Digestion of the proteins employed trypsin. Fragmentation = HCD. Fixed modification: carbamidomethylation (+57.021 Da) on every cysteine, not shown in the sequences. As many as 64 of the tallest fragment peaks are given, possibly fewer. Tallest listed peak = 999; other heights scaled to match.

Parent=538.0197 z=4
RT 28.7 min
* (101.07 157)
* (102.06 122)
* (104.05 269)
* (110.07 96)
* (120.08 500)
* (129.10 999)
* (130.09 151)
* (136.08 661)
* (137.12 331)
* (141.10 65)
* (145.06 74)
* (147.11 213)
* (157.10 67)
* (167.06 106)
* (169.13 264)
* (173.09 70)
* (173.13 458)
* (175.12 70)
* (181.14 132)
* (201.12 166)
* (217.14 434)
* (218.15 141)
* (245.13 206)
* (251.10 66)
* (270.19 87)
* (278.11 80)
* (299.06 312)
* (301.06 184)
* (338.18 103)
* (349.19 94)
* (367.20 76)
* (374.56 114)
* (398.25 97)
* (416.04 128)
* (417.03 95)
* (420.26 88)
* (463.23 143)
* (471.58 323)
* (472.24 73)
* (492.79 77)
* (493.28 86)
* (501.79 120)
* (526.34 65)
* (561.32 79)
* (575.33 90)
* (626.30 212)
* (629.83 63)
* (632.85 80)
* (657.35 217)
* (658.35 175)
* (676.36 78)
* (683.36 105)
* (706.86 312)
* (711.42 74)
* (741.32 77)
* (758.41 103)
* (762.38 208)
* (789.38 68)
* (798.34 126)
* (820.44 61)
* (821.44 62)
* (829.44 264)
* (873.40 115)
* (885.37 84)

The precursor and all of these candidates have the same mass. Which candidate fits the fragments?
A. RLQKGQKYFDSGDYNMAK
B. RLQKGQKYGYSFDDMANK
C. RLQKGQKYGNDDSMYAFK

Select A (RLQKGQKYFDSGDYNMAK). Matched b and y ions per candidate: 18 for A, 8 for B and 7 for C.

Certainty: confident, 99%
What each peak is: 147.11 -> y(1) +K, 218.15 -> y(2) +A, 349.19 -> y(3) +M, 463.23 -> y(4) +N, 626.30 -> y(5) +Y, 741.32 -> y(6) +D, 798.34 -> y(7) +G, 885.37 -> y(8) +S, 270.19 -> b(2) +RL, 398.25 -> b(3) +Q, 526.34 -> b(4) +K, 711.42 -> b(6) +GQ, 420.26 -> b(7)^2+ +K, 501.79 -> b(8)^2+ +Y, 575.33 -> b(9)^2+ +F, 632.85 -> b(10)^2+ +D, 676.36 -> b(11)^2+ +S, 762.38 -> b(13)^2+ +GD, 129.10 -> y(1)-18, 130.09 -> y(1)-17, 201.12 -> y(2)-17, 492.79 -> b(8)-18^2+, 493.28 -> b(8)-17^2+, 101.07 -> immonium Q, 104.05 -> immonium M, 120.08 -> immonium F, 136.08 -> immonium Y